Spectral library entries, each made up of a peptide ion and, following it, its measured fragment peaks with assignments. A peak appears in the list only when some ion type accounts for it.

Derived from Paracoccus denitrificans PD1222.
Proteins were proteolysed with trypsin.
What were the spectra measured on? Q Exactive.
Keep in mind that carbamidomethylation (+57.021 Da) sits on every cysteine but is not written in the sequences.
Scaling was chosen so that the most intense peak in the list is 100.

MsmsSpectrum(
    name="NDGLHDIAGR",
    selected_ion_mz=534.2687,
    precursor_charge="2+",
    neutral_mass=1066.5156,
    ions={86.097: (80, "imm L/I"), 87.056: (22, "a1"), 110.072: (70, "imm H"), 175.119: (35, "y1"), 232.141: (17, "y2"), 253.094: (13, "int. HD"), 270.072: (13, "b3-NH3"), 287.099: (25, "b3"), 303.178: (34, "y3"), 334.677: (89, "y6²⁺"), 391.219: (15, "y7²⁺"), 416.262: (53, "y4"), 419.730: (91, "y8²⁺"), 468.238: (12, "y9-H2O²⁺"), 477.245: (63, "y9²⁺"), 525.259: (21, "precursor-H2O²⁺"), 525.753: (47, "precursor-NH3²⁺"), 531.289: (100, "y5"), 668.348: (83, "y6"), 781.432: (11, "y7"), 838.455: (24, "y8")}
)
How sure: 0.90